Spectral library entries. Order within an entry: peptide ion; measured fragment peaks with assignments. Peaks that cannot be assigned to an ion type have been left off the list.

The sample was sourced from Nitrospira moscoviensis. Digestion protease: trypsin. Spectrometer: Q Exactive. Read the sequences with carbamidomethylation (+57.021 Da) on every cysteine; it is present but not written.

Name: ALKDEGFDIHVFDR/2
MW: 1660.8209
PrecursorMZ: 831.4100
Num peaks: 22
157.1324 49 a2+
158.0908 11 y1-NH3+
175.1180 100 y1+
185.1269 10 b2+
290.1436 15 y2+
355.1600 7 KDE-H2O internal
373.1720 7 KDE internal
410.2365 9 b4-H2O+
428.2473 31 b4+
437.2127 42 y3+
536.2795 30 y4+
557.2900 11 b5+
673.3371 54 y5+
730.3426 10 y12-H2O++
739.3542 41 y12++
901.4447 27 y7+
1048.5153 21 y8+
1105.5349 63 y9+
1216.5630 10 y10-H2O+
1234.5759 43 y10+
1349.5988 64 y11+
1477.7075 12 y12+
Confidence in the match: firm, 99%

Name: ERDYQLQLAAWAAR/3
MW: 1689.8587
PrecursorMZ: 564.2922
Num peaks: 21
136.0751 100 Y immonium
157.1073 21 y1-H2O+
158.0912 19 y1-NH3+
159.0905 49 W immonium
175.1180 94 y1+
269.1238 15 b2-NH3+
286.1509 21 b2+
300.1649 18 y3-NH3+
317.1902 36 y3+
403.1953 14 b6++
486.2461 14 y4-NH3+
503.2754 37 y4+
574.3077 73 y5+
645.3432 85 y6+
692.2944 86 b5+
758.4291 63 y7+
777.3890 20 a6+
805.3793 28 b6+
886.4920 18 y8+
905.4405 13 a7+
933.4307 51 b7+
Confidence in the match: firm, 99%